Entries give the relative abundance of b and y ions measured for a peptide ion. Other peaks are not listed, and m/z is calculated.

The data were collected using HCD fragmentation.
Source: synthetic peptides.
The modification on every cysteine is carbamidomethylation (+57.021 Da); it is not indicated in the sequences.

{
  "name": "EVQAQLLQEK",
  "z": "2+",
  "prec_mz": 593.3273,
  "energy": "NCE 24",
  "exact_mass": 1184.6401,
  "mass": [829.478,630.382,517.298,758.441,957.536,479.272,404.214,276.155,229.118,357.177,147.113,669.357,428.214,528.806,782.441,556.273,415.243,379.724,910.499,1039.542,1056.605],
  "intensity": [100,70,64,57,54,51,50,25,25,23,12,9,8,7,6,6,2,2,2,2,1],
  "annotation": ["y7","y5","y4","y6","y8","y8²⁺","y3","y2","b2","b3","y1","b6","b4","y9²⁺","b7","b5","y7²⁺","y6²⁺","b8","b9","y9"]
}

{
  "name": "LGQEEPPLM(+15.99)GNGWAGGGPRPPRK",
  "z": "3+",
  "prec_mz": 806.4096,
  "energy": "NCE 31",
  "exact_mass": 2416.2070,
  "mass": [930.986,995.507,1060.029,703.874,882.460,299.171,428.214,557.257,777.391,147.113,1152.569,171.113,461.272],
  "intensity": [100,16,12,11,10,10,6,5,4,3,3,2,2],
  "annotation": ["y18²⁺","y19²⁺","y20²⁺","y14²⁺","y17²⁺","b3","b4","b5","y15²⁺","y1","y22²⁺","b2","y9²⁺"]
}

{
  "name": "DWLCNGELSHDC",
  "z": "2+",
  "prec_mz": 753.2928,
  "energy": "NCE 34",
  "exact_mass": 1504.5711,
  "mass": [302.114,431.134,518.166,179.048,1091.388,631.250,931.357,817.315,415.198,294.075,1204.472,760.293,546.198,575.228,602.740],
  "intensity": [100,37,30,19,16,15,13,12,10,8,6,3,2,1,1],
  "annotation": ["b2","y3","y4","y1","y9","y5","y8","y7","b3","y2","y10","y6","y9²⁺","b4","y10²⁺"]
}

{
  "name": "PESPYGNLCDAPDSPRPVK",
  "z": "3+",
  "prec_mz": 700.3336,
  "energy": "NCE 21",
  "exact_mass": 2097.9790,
  "mass": [936.949,893.433,227.103,314.135,483.772,448.253,895.500,1001.470,342.214,1133.457,878.883,677.843,763.375,574.251,858.399,621.301,147.113,1081.564,745.315],
  "intensity": [100,68,46,35,24,24,20,14,14,8,7,6,6,6,5,5,5,4,4],
  "annotation": ["y17²⁺","y16²⁺","b2","b3","y9²⁺","y8²⁺","y8","y18²⁺","y6²⁺","b10","b16²⁺","y12²⁺","y14²⁺","b5","b8","y11²⁺","y1","y10","b7"]
}

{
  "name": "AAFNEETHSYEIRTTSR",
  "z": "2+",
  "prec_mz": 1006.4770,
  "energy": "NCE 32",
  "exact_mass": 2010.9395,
  "mass": [675.842,175.119,740.363,464.246,733.432,625.318,1279.523,935.440,900.385,1112.569,919.421,1150.480,861.906,533.235,262.151,404.193,987.417,763.326,290.150,1548.708,804.884,143.081],
  "intensity": [100,80,66,55,55,34,34,29,28,26,21,19,18,18,16,15,14,14,13,12,10,6],
  "annotation": ["y11²⁺","y1","y12²⁺","y4","y6","y10²⁺","b11","y15²⁺","b8","y9","b16²⁺","b10","y14²⁺","b5","y2","b4","b9","b7","b3","b13","y13²⁺","b2"]
}